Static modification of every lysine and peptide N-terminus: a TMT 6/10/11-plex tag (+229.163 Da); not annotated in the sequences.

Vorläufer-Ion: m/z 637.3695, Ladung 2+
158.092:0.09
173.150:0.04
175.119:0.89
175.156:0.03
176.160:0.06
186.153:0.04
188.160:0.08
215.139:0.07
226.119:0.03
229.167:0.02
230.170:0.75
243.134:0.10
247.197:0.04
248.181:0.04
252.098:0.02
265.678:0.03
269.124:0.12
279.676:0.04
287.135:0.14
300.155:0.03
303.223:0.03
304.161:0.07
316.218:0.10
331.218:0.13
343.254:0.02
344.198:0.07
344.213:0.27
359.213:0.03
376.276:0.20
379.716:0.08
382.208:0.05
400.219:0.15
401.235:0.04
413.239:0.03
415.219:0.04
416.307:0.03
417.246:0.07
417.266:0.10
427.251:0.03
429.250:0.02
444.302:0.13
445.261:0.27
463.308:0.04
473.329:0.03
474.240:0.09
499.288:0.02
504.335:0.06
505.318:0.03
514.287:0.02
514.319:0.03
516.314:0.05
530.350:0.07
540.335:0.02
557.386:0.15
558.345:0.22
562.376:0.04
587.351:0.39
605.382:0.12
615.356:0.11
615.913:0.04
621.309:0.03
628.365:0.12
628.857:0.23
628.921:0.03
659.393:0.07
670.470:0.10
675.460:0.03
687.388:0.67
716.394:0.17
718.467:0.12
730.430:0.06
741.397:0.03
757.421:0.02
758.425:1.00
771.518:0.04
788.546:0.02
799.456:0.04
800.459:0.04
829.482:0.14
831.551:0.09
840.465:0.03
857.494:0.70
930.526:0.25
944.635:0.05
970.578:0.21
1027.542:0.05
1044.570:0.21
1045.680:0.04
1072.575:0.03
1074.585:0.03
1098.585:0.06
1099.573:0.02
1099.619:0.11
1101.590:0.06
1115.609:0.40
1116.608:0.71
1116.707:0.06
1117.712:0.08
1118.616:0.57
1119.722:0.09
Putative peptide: NTIEAVLER 0.99
Calculated mass: 1272.7241 Da | Precursor mass error: +0.3 ppm | Bonds covered: 8 of 8 | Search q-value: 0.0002
Fragment assignments: 758.425 [b(5)] | 175.119 [y(1)] | 230.170 [intact tag] | 857.494 [b(6)] | 687.388 [b(4)] | 587.351 [y(5)] | 344.213 [b(1)] | 445.261 [b(2)] | 930.526 [y(8)] | 628.857 [p-NH3++] | 558.345 [b(3)] | 970.578 [b(7)] | 716.394 [y(6)] | 400.219 [y(3)-NH3] | 287.135 [y(2)-NH3] | 829.482 [y(7)] | 628.365 [p-H2O++] | 1099.619 [b(8)] | 316.218 [a(1)] | 417.266 [a(2)] | 243.134 [internal IE] | 158.092 [y(1)-NH3] | 417.246 [y(3)] | 304.161 [y(2)] | 659.393 [a(4)] | 530.350 [a(3)] | 215.139 [internal TI] | 730.430 [a(5)] | 516.314 [y(4)] | 415.219 [internal TIEA] | 741.397 [b(5)-NH3] | 840.465 [b(6)-NH3] | 300.155 [internal EAV] | 413.239 [internal IEAV] | 427.251 [b(2)-H2O] | 540.335 [b(3)-H2O] | 499.288 [y(4)-NH3]

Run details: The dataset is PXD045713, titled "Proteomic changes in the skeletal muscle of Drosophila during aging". Sample source (organism): Drosophila melanogaster. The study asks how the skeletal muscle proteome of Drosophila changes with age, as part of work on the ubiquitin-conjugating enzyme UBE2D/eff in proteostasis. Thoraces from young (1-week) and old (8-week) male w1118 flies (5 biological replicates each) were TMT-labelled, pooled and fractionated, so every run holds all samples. Sample details: run type: fraction series; strain: w1118; material: thorax (skeletal muscle), male; mixed conditions: age 1 week and 8 weeks; fraction: 12. The protease used was trypsin. The spectra come from Orbitrap Fusion, and fragmentation was by HCD.